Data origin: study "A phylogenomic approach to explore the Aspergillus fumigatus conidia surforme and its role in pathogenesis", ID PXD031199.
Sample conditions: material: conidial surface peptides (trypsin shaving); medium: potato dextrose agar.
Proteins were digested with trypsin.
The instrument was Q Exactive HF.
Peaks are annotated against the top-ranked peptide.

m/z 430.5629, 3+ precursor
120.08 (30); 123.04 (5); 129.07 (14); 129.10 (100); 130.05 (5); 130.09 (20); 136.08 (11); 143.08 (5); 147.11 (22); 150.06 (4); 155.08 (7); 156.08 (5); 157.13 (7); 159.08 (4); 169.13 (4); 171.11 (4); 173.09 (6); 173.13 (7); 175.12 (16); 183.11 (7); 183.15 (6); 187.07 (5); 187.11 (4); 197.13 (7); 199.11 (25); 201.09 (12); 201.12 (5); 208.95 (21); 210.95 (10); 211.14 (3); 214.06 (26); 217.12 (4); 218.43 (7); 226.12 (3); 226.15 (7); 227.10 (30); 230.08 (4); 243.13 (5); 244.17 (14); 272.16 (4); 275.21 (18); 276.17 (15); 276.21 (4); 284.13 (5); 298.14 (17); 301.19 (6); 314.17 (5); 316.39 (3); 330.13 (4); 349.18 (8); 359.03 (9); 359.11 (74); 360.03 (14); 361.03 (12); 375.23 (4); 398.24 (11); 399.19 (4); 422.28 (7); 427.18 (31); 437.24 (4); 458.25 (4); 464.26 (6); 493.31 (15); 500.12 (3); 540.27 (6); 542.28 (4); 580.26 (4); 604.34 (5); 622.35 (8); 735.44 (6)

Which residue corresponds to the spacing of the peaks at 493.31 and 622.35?
Taking the difference yields 129.04, in agreement with glutamate (E), residue mass 129.04.

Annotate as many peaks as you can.
147.11,y1
275.21,y2
422.28,y3
493.31,y4
622.35,y5
735.44,y6
129.07,b2
226.12,b3
129.10,y1-H2O
130.09,y1-NH3
604.34,y5-H2O
120.08,imm(F)

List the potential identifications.
1) GAPEAEIEAFKK, probability 0.99